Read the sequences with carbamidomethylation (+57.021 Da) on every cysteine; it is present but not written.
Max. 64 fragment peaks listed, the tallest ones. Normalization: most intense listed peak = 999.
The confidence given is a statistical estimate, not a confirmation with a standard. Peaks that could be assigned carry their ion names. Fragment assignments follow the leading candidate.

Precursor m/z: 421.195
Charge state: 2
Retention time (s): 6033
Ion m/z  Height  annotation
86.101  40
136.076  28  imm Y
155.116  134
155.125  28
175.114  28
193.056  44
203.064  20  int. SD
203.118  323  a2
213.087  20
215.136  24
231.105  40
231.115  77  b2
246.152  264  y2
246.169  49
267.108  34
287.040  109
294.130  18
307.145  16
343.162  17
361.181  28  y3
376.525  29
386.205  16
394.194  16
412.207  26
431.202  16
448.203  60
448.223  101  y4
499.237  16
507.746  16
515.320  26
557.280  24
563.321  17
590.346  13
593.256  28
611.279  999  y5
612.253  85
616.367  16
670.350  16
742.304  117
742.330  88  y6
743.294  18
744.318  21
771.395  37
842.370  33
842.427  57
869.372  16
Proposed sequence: VMYSDAR
Assignment confidence: 98%
Calculated mass: 840.3800 Da
Explained intensity: 59%
Backbone bonds with an ion: 5 of 6
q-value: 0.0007

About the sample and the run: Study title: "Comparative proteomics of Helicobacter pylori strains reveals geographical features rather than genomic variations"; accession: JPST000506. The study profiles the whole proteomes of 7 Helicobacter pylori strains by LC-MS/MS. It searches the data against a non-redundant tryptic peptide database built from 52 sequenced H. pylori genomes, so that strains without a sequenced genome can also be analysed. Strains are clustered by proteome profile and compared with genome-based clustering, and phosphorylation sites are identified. Sample conditions: organism: Helicobacter pylori. Peptides were generated by digestion with trypsin.